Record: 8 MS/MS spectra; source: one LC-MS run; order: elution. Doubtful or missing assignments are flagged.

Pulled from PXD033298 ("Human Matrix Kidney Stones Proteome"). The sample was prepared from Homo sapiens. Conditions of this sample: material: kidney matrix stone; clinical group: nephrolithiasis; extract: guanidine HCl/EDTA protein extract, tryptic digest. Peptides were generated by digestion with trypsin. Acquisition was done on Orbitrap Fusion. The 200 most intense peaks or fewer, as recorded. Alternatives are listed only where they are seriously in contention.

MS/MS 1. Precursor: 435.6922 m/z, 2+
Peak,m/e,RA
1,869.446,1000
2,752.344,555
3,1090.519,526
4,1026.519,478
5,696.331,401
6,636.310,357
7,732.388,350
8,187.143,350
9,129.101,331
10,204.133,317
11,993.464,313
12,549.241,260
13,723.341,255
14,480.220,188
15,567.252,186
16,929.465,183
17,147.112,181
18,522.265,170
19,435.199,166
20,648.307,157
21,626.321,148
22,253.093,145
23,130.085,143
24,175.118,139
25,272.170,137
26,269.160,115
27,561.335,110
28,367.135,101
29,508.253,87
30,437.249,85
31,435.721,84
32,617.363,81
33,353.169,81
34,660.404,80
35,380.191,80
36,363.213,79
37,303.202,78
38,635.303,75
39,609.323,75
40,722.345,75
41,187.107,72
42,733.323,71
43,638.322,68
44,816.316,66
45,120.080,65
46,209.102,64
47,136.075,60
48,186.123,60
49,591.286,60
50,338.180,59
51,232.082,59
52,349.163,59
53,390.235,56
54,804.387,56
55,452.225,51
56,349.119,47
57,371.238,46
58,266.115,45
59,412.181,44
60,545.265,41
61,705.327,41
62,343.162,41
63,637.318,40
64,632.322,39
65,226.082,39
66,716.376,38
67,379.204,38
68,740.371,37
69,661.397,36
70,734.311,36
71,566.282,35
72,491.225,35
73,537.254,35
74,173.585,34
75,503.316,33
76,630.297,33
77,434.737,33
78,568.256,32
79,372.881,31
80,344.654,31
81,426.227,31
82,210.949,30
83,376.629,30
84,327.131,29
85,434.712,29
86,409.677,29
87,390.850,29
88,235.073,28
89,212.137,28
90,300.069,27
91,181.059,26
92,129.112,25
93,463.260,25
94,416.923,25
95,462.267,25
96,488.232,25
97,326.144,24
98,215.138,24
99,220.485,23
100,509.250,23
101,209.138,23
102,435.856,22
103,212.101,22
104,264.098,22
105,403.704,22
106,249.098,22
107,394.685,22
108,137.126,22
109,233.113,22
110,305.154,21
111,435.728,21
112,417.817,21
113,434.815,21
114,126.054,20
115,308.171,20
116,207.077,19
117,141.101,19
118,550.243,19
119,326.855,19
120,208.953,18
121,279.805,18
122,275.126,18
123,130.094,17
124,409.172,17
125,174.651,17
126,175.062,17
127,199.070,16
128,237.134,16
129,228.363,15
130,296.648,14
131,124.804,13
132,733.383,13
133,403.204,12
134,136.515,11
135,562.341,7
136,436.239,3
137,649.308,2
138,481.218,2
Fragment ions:
129.112,immonium R
136.075,immonium Y
175.118,y1
207.077,a2
235.073,b2
272.170,y2
349.119,b3
353.169,y6-H2O++
522.265,y4
636.310,y5
637.318,y5 13C
705.327,y6-H2O
723.341,y6
Top candidate: M(+15.99)SNSYPR
Confidence in the match: tentative

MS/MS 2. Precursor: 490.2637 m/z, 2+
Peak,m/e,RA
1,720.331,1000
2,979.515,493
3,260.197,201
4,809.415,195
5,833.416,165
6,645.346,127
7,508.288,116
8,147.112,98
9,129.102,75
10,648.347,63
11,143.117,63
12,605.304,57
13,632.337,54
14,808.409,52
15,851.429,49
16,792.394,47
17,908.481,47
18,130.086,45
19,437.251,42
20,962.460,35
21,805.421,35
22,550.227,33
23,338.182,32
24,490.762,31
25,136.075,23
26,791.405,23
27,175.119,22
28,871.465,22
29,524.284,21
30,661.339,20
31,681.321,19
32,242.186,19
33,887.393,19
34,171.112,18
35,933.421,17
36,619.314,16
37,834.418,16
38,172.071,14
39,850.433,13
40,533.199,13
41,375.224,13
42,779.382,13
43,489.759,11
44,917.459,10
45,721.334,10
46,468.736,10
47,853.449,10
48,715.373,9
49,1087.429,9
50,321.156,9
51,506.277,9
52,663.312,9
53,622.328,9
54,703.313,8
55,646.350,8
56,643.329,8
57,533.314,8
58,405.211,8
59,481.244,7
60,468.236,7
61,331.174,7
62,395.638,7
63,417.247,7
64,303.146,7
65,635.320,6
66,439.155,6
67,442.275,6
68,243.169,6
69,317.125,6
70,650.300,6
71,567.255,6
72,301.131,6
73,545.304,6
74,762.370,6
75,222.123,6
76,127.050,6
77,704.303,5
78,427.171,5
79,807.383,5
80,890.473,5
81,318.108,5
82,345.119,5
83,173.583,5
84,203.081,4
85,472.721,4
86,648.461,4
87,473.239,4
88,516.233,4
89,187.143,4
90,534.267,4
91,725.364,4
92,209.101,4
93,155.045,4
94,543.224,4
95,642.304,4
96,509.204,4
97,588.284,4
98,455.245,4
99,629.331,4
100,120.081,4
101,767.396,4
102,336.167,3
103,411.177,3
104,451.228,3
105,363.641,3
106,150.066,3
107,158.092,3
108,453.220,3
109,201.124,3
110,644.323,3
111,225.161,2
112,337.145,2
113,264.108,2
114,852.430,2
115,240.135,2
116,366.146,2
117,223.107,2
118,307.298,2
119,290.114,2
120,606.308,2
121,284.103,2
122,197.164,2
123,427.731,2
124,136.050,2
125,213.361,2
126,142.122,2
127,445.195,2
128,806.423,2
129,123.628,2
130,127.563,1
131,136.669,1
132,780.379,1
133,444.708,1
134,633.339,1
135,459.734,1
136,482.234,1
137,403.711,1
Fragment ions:
129.102,y1-H2O
130.086,y1-NH3
136.075,immonium Y
143.117,a2
147.112,y1
171.112,b2
242.186,y2-H2O
243.169,y2-NH3
260.197,y2
375.224,y3
405.211,y6++
534.267,internal VYRD
550.227,internal YRDD
605.304,b5
606.308,b5 13C
629.331,y5-NH3
720.331,b6
721.334,b6 13C
791.405,y6-H2O
792.394,y6-NH3
805.421,a7
806.423,a7 13C
809.415,y6
833.416,b7
834.418,b7 13C
890.473,y7-H2O
908.481,y7
979.515,parent
Top candidate: AVYRDDLK
Confidence in the match: confident

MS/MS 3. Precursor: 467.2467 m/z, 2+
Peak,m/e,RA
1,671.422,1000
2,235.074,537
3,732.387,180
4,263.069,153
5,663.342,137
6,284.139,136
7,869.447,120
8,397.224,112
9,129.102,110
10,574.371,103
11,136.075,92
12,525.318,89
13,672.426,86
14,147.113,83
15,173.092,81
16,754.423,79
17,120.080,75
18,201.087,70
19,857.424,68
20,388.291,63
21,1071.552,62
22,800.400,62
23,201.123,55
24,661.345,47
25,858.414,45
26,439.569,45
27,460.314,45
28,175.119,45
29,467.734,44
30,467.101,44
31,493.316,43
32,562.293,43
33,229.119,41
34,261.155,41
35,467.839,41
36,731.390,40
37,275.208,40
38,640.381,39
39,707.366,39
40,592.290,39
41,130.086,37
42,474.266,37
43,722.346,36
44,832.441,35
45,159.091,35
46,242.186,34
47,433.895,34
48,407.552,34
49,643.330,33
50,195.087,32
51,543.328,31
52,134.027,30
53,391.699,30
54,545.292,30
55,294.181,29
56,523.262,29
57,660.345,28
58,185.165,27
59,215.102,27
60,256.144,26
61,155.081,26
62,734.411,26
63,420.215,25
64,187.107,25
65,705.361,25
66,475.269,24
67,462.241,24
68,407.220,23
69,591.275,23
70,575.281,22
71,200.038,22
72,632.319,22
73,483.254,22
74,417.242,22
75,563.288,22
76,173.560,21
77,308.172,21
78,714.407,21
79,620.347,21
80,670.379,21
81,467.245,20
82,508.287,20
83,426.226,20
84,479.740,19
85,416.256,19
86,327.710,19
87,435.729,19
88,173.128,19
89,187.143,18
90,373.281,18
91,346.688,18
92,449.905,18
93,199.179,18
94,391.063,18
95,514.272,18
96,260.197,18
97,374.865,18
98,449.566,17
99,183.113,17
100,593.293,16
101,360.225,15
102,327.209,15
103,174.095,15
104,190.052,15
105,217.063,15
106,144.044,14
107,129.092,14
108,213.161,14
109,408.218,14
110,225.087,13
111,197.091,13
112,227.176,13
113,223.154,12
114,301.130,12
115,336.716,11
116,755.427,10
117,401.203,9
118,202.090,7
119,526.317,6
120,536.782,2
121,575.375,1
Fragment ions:
129.102,y1-H2O
130.086,y1-NH3
147.113,y1
159.091,immonium W
235.074,a2
263.069,b2
275.208,y2
388.291,y3
397.224,internal PWL
467.245,parent++
525.318,internal PWLK
526.317,internal PWLK 13C
574.371,y4
575.375,y4 13C
671.422,y5
672.426,y5 13C
832.441,y6
Top candidate: TC[+58.0055]PWLKK
Confidence in the match: fairly confident

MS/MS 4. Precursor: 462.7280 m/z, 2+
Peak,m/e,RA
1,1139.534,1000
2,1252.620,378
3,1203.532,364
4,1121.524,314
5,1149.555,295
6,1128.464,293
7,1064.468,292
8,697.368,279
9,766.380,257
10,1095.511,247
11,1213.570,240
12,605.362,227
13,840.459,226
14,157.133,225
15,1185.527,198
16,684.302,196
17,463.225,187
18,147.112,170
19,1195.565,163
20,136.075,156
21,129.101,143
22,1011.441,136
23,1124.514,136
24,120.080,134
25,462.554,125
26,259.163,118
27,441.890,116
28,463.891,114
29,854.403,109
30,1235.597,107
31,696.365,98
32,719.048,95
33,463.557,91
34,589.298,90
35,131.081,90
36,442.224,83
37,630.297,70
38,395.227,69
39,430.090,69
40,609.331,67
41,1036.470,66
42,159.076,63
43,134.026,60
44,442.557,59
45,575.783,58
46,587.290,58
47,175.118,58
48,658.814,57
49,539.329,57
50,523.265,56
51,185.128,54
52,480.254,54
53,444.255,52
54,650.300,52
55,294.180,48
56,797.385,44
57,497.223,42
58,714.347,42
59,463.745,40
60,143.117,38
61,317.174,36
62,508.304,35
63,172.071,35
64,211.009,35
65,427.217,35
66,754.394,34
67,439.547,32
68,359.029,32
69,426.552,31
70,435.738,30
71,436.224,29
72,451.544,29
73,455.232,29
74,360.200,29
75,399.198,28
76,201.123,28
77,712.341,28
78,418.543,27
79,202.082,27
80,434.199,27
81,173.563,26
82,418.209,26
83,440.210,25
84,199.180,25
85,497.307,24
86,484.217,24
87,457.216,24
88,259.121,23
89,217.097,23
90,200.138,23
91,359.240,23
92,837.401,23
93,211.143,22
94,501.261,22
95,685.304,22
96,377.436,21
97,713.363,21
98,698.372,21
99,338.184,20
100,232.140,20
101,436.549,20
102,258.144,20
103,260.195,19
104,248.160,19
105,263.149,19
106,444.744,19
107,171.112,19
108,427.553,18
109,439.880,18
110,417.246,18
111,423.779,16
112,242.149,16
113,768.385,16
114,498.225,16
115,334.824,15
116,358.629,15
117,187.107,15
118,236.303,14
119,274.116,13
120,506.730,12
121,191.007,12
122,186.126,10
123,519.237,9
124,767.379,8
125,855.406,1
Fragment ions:
120.080,immonium F
129.101,y1-H2O
131.081,a2
147.112,y1
159.076,b2
248.160,y2
294.180,y5-H2O++
395.227,y3
508.304,y4
605.362,y5
766.380,y6
767.379,y6 13C
837.401,y7
Top candidate: SAC[+58.0055]PIFTK
Confidence in the match: fairly confident

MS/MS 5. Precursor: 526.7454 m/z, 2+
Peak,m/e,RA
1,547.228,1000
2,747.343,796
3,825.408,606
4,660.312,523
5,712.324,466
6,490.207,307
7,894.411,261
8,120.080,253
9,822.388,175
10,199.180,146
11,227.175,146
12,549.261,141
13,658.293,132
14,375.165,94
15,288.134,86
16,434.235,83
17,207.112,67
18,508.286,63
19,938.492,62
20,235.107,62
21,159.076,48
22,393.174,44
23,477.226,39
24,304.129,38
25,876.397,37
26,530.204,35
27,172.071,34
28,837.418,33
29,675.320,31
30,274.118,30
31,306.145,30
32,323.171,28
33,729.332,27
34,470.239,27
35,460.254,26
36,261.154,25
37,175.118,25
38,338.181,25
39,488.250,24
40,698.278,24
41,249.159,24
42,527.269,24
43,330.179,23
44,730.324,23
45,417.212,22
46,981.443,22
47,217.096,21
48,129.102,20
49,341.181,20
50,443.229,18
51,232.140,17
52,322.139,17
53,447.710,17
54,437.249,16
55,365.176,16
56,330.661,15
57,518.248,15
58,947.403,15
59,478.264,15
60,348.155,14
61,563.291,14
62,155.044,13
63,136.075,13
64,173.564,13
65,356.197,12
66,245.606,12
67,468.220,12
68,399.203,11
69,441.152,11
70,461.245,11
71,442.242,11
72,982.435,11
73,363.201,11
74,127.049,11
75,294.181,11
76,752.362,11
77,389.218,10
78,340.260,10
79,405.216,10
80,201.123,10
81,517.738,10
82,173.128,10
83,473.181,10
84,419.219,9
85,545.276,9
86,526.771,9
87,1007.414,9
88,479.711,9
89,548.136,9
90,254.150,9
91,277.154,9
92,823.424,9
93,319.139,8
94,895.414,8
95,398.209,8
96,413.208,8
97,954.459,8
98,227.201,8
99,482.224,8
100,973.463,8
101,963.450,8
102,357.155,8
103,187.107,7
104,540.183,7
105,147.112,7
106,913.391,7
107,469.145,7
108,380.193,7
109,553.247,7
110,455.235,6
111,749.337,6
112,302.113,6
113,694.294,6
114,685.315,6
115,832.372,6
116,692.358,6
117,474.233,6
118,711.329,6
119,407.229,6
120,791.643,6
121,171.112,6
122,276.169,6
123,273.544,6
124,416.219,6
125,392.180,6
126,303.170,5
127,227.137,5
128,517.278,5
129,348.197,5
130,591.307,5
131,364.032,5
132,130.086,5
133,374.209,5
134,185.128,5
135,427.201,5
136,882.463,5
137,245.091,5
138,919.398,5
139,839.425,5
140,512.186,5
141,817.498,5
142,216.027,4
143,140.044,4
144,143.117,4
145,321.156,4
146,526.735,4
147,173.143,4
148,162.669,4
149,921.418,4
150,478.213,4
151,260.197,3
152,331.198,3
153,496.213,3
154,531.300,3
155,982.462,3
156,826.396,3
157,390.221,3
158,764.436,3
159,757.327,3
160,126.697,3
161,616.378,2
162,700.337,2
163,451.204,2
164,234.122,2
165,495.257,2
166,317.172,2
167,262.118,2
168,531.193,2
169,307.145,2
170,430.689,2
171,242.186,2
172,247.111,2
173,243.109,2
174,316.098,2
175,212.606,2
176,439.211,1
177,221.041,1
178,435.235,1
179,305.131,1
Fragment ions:
120.080,immonium F
143.117,internal LG-CO
159.076,b2
171.112,internal LG
173.128,internal SL-CO
175.118,y1
201.123,internal SL
207.112,internal SF-CO
217.096,internal SF-H2O
232.140,y2
235.107,internal SF
274.118,y5++
288.134,b3-H2O
304.129,internal SFS-H2O
305.131,internal SFS-H2O 13C
306.145,b3
307.145,b3 13C
316.098,internal GPC[+58.0055]
322.139,internal SFS
330.661,y6++
375.165,b4-H2O
393.174,b4
447.710,y8++
473.181,y4-NH3
482.224,y9-H2O++
488.250,b5-H2O
490.207,y4
517.738,parent-H2O++
530.204,y5-NH3
547.228,y5
660.312,y6
729.332,y7-H2O
730.324,y7-NH3
747.343,y7
876.397,y8-H2O
894.411,y8
895.414,y8 13C
981.443,y9
Top candidate: ASFSLGPC[+58.0055]GR
Confidence in the match: fairly confident

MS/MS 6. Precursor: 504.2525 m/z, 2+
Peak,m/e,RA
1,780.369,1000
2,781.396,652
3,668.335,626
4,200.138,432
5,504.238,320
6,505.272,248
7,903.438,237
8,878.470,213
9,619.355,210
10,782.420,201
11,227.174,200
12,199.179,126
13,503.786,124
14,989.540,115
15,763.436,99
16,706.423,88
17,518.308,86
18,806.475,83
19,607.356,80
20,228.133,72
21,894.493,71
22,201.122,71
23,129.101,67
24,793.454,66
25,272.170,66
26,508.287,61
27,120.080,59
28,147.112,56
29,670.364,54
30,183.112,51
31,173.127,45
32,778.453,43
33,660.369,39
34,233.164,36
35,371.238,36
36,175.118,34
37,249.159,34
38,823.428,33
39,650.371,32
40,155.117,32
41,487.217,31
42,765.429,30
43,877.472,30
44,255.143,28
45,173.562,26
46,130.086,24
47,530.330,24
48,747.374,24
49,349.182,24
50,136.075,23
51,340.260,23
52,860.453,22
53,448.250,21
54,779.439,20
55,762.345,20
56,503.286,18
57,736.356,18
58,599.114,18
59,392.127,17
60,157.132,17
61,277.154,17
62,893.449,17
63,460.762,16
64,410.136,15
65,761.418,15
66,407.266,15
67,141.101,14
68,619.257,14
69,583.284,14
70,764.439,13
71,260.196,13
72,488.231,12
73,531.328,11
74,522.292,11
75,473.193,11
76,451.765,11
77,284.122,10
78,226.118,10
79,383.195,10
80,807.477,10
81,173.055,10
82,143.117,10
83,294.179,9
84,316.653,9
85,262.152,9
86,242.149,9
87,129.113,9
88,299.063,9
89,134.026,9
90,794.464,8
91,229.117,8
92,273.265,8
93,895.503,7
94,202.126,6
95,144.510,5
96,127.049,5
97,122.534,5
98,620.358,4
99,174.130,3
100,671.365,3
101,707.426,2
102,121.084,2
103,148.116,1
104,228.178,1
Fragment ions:
120.080,immonium F
121.084,immonium F 13C
129.113,immonium R
175.118,y1
200.138,a2
228.133,b2
255.143,y2-NH3
272.170,y2
371.238,y3
392.127,internal C[+58.0055]TF-H2O
410.136,internal C[+58.0055]TF
518.308,y4
619.257,b5-H2O
619.355,y5
620.358,y5 13C
780.369,y6
893.449,y7
Top candidate: NIC[+58.0055]TFVPR
Confidence in the match: fairly confident

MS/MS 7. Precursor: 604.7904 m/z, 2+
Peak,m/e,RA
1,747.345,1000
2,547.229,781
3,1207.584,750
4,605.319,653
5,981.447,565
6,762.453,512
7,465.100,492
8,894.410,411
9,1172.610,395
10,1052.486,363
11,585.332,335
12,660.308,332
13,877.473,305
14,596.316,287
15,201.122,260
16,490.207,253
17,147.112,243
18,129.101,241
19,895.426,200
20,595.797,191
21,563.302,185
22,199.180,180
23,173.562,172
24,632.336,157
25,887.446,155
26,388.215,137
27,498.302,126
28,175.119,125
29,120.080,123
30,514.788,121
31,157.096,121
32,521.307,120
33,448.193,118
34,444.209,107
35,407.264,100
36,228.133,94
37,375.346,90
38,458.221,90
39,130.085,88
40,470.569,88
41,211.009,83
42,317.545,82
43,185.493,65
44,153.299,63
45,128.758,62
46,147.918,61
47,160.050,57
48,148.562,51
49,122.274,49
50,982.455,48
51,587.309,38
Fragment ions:
120.080,immonium F
129.101,a2
157.096,b2
175.119,y1
201.122,internal SL
228.133,b3
490.207,y4
547.229,y5
660.308,y6
747.345,y7
894.410,y8
981.447,y9
982.455,y9 13C
1052.486,y10
Top candidate: GVASFSLGPC[+58.0055]GR
Confidence in the match: fairly confident

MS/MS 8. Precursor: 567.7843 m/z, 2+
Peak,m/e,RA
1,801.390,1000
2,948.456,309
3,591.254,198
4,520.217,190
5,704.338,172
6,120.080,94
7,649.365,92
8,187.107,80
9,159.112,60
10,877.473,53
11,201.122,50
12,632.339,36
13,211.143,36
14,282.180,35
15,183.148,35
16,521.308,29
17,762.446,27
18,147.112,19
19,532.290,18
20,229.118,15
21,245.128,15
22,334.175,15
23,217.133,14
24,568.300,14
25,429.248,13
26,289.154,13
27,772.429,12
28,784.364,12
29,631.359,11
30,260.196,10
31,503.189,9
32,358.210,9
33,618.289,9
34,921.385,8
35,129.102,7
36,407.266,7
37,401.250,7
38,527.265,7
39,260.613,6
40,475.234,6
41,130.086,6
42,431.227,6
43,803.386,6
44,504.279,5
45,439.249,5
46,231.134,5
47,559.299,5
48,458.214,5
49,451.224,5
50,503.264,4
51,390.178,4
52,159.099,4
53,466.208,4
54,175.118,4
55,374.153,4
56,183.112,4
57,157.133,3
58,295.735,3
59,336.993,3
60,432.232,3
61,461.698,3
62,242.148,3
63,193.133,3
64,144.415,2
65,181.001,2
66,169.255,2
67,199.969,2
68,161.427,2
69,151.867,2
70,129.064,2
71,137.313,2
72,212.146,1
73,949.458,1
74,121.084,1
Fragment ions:
120.080,immonium F
121.084,immonium F 13C
159.112,a2
175.118,y1
183.148,internal PL-CO
187.107,b2
211.143,internal PL
212.146,internal PL 13C
217.133,internal FP-CO
245.128,internal FP
282.180,internal PLA
334.175,b3
358.210,internal FPL
429.248,internal FPLA
431.227,b4
432.232,b4 13C
503.189,y4-NH3
520.217,y4
591.254,y5
704.338,y6
784.364,y7-NH3
801.390,y7
948.456,y8
949.458,y8 13C
Top candidate: SVFPLAPC[+58.0055]SR
Confidence in the match: fairly confident